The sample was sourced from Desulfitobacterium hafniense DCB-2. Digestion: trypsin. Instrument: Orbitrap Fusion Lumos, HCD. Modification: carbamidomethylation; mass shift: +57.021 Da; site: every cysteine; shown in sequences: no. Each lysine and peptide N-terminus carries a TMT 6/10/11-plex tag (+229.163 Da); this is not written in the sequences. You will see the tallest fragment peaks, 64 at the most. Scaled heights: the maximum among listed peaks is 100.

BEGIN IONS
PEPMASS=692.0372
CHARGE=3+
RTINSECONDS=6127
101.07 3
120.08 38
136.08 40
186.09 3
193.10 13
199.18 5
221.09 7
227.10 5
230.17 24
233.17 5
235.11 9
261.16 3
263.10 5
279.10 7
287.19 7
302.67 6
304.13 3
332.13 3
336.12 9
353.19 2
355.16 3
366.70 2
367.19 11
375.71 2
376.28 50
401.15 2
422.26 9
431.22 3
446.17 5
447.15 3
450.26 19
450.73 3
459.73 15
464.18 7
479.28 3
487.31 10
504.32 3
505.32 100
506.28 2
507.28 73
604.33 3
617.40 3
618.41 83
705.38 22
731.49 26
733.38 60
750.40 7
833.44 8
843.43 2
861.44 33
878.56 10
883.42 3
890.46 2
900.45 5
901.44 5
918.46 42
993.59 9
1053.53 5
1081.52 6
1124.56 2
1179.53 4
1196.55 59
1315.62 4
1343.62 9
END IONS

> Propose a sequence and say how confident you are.
GYGPEQGYDFLIEK (0.99)

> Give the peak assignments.
y1 = 376.28 | y2 = 505.32 | y3 = 618.41 | y4 = 731.49 | y5 = 878.56 | y6 = 993.59 | b1 = 287.19 | b2 = 450.26 | b3 = 507.28 | b4 = 604.33 | b5 = 733.38 | b6 = 861.44 | b7 = 918.46 | b8 = 1081.52 | b9 = 1196.55 | b10 = 1343.62 | y2-18 = 487.31 | b6-18 = 843.43 | b7-18 = 900.45 | b7-17 = 901.44 | b9-17 = 1179.53 | a2 = 422.26 | a3 = 479.28 | a5 = 705.38 | a6 = 833.44 | a7 = 890.46 | a8 = 1053.53 | a10 = 1315.62 | QG internal = 186.09 | YG-28 internal = 193.10 | YG internal = 221.09 | PE internal = 227.10 | FL-28 internal = 233.17 | DF-28 internal = 235.11 | FL internal = 261.16 | DF internal = 263.10 | YD internal = 279.10 | GYD internal = 336.12 | PEQ internal = 355.16 | QGYD internal = 464.18 | imm. Q = 101.07 | imm. F = 120.08 | imm. Y = 136.08 | tag ion = 230.17